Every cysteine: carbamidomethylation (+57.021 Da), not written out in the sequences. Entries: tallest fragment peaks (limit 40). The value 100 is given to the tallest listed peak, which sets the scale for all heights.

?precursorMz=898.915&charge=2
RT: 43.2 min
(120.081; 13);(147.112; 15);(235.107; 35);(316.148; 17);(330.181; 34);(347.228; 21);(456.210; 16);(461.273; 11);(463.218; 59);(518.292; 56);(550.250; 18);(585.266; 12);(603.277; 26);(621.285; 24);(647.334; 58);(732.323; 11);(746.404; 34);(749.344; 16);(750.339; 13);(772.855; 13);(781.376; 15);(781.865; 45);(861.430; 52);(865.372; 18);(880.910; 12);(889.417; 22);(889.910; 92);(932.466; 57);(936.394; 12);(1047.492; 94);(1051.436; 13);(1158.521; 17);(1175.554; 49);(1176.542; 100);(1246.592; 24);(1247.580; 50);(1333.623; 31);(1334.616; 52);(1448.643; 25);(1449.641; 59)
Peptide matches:
1) FSLDSAQDADVEGNSLK via the M+1 peak (confidence 80%)
2) FSLDSAQ(deam)DADVEGNSLK (confidence 5%)
The extra dalton could be deamidation or an isotope peak.
Source protein: Protocadherin gamma-B1 (PCDHGB1, Q9Y5G3) | Taxon: Homo sapiens
Identified fragments, taking the likeliest candidate:
immonium F: 120.081
y1: 147.112
b2: 235.107
int(SLD): 316.148
b3-H2O: 330.181
y3: 347.228
y4: 461.273
b4: 463.218
y5: 518.292
b5: 550.250
b6-H2O: 603.277
b6: 621.285
y6: 647.334
b7-NH3: 732.323
y7: 746.404
b7: 749.344
y15-NH3^2+: 772.855
y15^2+: 781.376
y8: 861.430
precursor-H2O^2+: 889.417
precursor-NH3^2+: 889.910
y9: 932.466
y10: 1047.492
y11-NH3: 1158.521
y11: 1175.554
y12: 1246.592
y13: 1333.623
y13 M+1: 1334.616
y14: 1448.643
y14 M+1: 1449.641

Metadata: The sample is from Homo sapiens. Protease used: trypsin. Precursor fragmentation: HCD.